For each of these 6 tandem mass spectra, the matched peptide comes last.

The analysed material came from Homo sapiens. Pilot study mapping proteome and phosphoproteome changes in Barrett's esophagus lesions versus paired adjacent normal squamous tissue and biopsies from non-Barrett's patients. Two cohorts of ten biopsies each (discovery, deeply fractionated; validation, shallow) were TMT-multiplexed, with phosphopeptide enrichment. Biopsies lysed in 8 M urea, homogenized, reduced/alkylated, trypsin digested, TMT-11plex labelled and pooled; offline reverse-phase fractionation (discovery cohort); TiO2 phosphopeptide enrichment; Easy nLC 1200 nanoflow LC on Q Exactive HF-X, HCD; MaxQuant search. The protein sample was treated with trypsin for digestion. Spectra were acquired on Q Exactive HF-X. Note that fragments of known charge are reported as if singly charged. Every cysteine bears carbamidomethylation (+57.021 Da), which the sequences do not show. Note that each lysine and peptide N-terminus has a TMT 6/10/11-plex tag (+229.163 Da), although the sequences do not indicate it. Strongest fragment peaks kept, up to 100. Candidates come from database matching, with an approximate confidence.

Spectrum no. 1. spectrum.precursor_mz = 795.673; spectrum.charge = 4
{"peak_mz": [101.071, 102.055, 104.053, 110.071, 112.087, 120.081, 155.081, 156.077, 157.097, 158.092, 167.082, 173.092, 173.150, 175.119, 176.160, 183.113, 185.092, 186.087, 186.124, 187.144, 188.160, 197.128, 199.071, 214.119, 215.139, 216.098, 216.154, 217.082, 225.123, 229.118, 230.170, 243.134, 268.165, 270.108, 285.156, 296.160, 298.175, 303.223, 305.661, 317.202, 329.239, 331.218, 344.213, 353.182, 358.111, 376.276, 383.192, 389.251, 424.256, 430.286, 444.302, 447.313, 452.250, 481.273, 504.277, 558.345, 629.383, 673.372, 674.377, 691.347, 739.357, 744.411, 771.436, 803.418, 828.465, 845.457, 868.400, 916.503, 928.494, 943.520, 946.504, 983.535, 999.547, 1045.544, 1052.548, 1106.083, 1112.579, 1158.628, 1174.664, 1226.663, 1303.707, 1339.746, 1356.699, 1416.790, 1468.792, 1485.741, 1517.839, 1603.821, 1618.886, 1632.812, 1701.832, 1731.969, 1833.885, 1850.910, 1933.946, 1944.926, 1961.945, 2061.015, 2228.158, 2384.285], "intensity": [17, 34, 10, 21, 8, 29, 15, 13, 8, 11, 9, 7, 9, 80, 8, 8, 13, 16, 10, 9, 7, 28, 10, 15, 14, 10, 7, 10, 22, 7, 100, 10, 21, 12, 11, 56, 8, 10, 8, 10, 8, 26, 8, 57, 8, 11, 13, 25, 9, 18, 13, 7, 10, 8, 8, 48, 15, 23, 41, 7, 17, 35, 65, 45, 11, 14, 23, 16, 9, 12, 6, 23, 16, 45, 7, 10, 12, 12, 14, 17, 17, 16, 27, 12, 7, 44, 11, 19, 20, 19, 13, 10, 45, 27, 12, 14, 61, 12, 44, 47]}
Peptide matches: {"SLQADTTNTDTALTTLEEALAEKER": "very high, 99%"}
Share of listed intensity explained: 26%
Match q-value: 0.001
Source protein: ELKS/Rab6-interacting/CAST family member 1 (ERC1, Q8IUD2)
Order not shown by the fragments: N8-A12, E18-E24
Annotated peaks:
101.071	imm(Q)
102.055	imm(E)
112.087	imm(R-NH3)
158.092	y1-NH3
175.119	y1
230.170	whole tag
317.202	b1
430.286	b2
558.345	b3
629.383	b4
744.411	b5
845.457	b6
928.494	b7-H2O
943.520	y15-H2O++
946.504	b7
1174.664	y8
1303.707	y9
1416.790	y10
1517.839	y11
1618.886	y12
1731.969	y13

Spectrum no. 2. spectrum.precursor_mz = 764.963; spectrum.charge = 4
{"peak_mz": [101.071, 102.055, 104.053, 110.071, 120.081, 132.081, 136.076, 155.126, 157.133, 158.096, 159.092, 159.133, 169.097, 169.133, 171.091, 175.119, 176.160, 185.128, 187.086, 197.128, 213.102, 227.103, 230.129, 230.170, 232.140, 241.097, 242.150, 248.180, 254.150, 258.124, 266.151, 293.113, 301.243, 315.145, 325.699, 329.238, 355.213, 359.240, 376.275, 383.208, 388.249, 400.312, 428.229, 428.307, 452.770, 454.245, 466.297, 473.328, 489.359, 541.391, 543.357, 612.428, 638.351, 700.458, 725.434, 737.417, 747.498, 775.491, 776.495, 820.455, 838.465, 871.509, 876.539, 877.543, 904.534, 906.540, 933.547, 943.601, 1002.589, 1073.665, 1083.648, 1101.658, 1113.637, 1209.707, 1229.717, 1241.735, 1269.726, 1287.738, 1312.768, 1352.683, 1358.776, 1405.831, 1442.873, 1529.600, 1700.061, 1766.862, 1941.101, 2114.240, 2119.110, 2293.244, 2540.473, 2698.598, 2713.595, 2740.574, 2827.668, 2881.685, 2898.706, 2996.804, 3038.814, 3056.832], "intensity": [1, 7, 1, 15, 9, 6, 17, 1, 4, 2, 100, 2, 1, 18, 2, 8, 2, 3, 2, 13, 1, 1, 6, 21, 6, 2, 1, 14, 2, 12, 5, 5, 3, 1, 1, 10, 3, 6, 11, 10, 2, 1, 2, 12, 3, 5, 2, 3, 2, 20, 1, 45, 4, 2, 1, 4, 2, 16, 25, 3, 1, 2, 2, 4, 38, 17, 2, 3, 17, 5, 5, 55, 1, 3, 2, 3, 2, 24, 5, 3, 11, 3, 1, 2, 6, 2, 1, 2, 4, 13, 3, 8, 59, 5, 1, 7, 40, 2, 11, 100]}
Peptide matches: {"NKLEGLEDALQKAKQDLAR": "high, 90%"}
Share of listed intensity explained: 23%
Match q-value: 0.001
Order not shown by the fragments: K2-E4, G5-D8, A9-D16, L17-A18
Annotated peaks:
101.071	imm(Q)
102.055	imm(E)
175.119	y1
230.170	whole tag
359.240	y3
943.601	b4
1113.637	y16-NH3++
1700.061	y11
2114.240	y15
2698.598	b16
2713.595	y18
3056.832	p

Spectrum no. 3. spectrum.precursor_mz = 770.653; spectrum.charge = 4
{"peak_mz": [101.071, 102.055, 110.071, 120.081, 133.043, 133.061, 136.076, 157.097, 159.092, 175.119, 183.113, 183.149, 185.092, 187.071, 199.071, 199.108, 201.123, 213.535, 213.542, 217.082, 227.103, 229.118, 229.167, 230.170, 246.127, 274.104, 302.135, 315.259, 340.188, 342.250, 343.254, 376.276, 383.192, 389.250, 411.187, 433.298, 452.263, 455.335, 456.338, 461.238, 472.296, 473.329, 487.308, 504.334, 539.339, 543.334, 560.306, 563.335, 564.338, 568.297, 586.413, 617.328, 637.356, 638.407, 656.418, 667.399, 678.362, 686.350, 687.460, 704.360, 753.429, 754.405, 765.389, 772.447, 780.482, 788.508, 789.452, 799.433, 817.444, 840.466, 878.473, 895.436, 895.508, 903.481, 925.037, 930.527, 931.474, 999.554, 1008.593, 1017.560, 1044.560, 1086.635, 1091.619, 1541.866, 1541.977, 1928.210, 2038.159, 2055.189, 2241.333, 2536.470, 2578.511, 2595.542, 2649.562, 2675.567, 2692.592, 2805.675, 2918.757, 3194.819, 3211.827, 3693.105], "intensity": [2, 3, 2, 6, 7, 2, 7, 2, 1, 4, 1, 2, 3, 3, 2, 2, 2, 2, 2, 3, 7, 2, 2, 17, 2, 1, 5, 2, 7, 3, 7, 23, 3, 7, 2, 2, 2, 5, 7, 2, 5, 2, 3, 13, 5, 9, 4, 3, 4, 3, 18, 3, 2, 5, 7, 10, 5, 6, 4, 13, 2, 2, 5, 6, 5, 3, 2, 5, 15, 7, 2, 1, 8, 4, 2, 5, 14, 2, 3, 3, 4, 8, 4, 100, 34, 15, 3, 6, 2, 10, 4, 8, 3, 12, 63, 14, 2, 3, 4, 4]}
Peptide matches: {"CAVGSILSEGEESPSPELIDLYQK": "very high, 99%"}
Share of listed intensity explained: 23%
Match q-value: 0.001
Source protein: Testis-expressed protein 264 (TEX264, Q9Y6I9)
Order not shown by the fragments: C1-A2, E9-L18
Annotated peaks:
101.071	imm(Q)
102.055	imm(E)
133.043	imm(C(cam))
136.076	imm(Y)
230.170	whole tag
376.276	y1
461.238	b2
487.308	y2-NH3
504.334	y2
560.306	b3
617.328	b4
667.399	y3
686.350	b5-H2O
704.360	b5
780.482	y4
789.452	a6
799.433	b6-H2O
817.444	b6
895.508	y5
930.527	b7
999.554	b8-H2O
1008.593	y6
1017.560	b8

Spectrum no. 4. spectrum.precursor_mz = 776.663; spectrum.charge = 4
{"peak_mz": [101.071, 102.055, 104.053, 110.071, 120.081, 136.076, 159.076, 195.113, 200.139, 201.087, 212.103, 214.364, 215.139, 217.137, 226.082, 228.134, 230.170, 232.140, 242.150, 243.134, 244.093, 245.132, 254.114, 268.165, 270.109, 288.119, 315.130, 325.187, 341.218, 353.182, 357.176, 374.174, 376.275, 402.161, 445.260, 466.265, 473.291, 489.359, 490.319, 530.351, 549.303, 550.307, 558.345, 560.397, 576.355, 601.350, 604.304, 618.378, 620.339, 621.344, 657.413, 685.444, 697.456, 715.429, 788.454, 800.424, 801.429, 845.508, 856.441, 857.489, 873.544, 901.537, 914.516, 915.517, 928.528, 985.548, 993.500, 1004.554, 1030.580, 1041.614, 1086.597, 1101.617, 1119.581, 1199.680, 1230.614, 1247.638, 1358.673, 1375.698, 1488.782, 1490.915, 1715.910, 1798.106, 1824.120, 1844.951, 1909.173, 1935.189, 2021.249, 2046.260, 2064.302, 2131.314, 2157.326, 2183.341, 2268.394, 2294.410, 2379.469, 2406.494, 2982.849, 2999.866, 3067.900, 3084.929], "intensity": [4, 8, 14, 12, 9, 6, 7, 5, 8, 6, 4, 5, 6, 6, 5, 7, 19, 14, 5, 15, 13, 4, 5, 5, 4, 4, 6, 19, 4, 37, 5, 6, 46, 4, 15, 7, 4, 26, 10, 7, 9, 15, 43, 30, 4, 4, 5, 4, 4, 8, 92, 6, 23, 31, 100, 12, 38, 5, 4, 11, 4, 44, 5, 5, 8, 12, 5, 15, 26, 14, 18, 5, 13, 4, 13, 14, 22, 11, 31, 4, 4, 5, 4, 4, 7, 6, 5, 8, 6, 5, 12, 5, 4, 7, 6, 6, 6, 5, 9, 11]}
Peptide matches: {"SQIVMLEASAENILQQDFCHAIK": "very high, 99%"}
Share of listed intensity explained: 63%
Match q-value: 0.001
Source protein: Polyribonucleotide nucleotidyltransferase 1, mitochondrial (PNPT1, Q8TCS8)
Order not shown by the fragments: S1-Q2, S9-A10, N12-I13
Annotated peaks:
101.071	imm(Q)
102.055	imm(E)
104.053	imm(M)
110.071	imm(H)
120.081	imm(F)
159.076	int(AS)
200.139	int(NI-CO)
201.087	int(EA)
215.139	int(LE-CO)
217.137	int(ML-CO)
226.082	int(EN-H2O)
228.134	int(NI)
230.170	whole tag
242.150	int(QI)
243.134	int(LE)
244.093	int(EN)
245.132	int(ML)
270.109	int(EAS-H2O)
288.119	int(EAS)
315.130	int(AEN)
341.218	int(QIV)
357.176	int(ENI)
374.174	int(MLE)
376.275	y1
402.161	int(SAEN)
445.260	b2
489.359	y2
530.351	a3
558.345	b3
560.397	y3
657.413	b4
697.456	y4
788.454	b5
857.489	y5
873.544	a6
901.537	b6
993.500	y15-NH3++
1004.554	y6
1030.580	b7
1101.617	b8
1119.581	y7
1230.614	y8-NH3
1247.638	y8
1358.673	y9-NH3
1375.698	y9
1488.782	y10
1715.910	y12
1844.951	y13

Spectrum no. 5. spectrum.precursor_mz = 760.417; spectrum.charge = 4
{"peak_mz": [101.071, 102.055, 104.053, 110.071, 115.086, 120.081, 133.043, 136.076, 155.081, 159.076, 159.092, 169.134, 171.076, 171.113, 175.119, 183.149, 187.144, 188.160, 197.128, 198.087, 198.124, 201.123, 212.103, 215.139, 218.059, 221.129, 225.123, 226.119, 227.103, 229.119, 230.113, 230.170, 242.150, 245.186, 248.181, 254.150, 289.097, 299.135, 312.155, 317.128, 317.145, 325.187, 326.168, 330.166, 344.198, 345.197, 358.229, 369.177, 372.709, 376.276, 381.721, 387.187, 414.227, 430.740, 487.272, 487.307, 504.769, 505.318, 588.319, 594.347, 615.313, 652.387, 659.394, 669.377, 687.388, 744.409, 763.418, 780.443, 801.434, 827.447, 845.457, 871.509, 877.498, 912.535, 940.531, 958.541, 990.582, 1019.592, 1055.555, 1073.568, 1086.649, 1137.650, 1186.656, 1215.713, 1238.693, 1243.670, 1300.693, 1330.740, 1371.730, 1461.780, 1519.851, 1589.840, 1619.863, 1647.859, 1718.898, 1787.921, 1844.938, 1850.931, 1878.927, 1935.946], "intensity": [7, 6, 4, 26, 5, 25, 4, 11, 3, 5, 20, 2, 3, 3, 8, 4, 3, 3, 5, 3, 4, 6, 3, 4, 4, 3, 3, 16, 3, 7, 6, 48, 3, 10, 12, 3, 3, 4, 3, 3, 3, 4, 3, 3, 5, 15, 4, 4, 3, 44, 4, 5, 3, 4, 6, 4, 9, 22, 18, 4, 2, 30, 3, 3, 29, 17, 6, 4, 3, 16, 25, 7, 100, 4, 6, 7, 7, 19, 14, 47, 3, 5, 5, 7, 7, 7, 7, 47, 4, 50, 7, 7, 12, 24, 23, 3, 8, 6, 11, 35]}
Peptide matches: {"QETVGTLDLGGASTQITFLPQFEK": "very high, 99%"}
Share of listed intensity explained: 57%
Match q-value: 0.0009
Source protein: Nucleoside diphosphate phosphatase ENTPD5 (ENTPD5, O75356)
Order not shown by the fragments: S13-I16
Annotated peaks:
101.071	imm(Q)
102.055	imm(E)
120.081	imm(F)
159.076	int(GT)
171.113	int(LG)
187.144	int(TL-CO)
197.128	int(TL-H2O)
198.124	int(PQ-CO)
201.123	int(TV)
212.103	int(TQ-H2O)
215.139	int(TL)
226.119	int(PQ)
229.119	int(LD)
230.113	int(TQ)
230.170	whole tag
242.150	int(QI)
299.135	int(STQ-H2O)
312.155	int(ETV-H2O)
317.145	int(STQ)
330.166	int(ETV)
358.229	b1
376.276	y1
381.721	y4-H2O++
387.187	int(ETVG)
430.740	y5-NH3++
487.272	b2
487.307	y2-H2O
505.318	y2
588.319	b3
652.387	y3
659.394	a4
669.377	b4-H2O
687.388	b4
744.409	b5
763.418	y4-NH3
780.443	y4
827.447	b6-H2O
845.457	b6
877.498	y5
940.531	b7-H2O
958.541	b7
990.582	y6
1055.555	b8-H2O
1073.568	b8
1137.650	y7
1186.656	b9
1238.693	y8
1243.670	b10
1300.693	b11
1371.730	b12

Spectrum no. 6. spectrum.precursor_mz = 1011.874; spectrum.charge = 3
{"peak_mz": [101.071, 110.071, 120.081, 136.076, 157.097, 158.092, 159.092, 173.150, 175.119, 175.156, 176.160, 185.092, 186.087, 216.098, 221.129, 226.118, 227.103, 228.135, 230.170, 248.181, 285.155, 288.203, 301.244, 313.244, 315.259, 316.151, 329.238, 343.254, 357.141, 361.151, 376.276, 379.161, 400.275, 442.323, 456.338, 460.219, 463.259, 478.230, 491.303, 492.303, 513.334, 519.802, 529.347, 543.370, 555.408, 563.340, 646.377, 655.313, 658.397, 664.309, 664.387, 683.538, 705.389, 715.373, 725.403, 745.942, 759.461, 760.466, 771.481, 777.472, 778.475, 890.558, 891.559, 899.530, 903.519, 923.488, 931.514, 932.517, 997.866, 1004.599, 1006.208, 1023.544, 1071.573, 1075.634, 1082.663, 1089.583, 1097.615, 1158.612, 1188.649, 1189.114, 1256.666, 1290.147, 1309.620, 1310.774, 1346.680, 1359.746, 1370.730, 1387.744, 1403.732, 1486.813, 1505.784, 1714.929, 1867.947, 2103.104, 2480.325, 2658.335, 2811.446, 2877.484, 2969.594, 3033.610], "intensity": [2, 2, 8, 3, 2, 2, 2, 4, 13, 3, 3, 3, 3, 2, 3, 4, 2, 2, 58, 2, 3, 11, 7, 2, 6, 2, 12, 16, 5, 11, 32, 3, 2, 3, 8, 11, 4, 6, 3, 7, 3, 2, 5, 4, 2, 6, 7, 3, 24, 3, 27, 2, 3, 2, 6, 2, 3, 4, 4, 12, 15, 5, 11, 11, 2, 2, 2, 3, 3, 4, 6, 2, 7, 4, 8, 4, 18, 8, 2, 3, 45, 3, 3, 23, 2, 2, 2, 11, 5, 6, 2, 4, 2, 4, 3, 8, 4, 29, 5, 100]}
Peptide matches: {"LLSDLCGTVMSTTDVEKSFDK": "very high, 99%"}
Share of listed intensity explained: 44%
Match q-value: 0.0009
Source protein: Programmed cell death protein 4 (PDCD4, Q53EL6)
Order not shown by the fragments: S11-D14, V15-E16, S18-F19
Annotated peaks:
120.081	imm(F)
230.170	whole tag
315.259	a1
316.151	int(LSD)
343.254	b1
376.276	y1
456.338	b2
491.303	y2
543.370	b3
658.397	b4
725.403	y4
771.481	b5
903.519	a6
923.488	y12++
931.514	b6
932.517	b6 isotope
1006.208	p-NH3+++
1023.544	y14++
1071.573	b8-H2O
1082.663	y5
1089.583	b8
1188.649	b9
1310.774	y7
1714.929	y11
2103.104	y15
2658.335	b20
3033.610	p